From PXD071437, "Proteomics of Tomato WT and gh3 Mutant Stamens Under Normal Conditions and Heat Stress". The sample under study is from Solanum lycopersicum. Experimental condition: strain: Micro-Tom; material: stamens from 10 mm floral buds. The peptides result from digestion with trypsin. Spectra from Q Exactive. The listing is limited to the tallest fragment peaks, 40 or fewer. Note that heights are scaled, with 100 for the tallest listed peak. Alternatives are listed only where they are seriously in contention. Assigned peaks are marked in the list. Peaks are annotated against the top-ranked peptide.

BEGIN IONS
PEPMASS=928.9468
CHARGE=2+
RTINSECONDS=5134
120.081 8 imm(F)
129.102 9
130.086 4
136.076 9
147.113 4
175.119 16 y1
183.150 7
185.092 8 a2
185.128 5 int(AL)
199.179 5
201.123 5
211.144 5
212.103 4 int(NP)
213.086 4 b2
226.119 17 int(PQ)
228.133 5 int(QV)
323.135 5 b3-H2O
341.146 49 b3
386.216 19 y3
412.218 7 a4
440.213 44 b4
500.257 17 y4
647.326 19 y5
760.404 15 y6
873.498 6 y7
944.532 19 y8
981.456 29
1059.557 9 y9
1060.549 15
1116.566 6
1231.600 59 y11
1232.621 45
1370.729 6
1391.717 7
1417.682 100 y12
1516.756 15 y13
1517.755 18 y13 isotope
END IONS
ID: DPQVWGDDALIFNPNR, 99%
Chemical formula: C83H121N23O26
Calculated monoisotopic mass: 1855.8853 Da
Bond coverage: 12 of 15
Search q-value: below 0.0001
Organism: Solanum lycopersicum
Observed mass: 1855.879 Da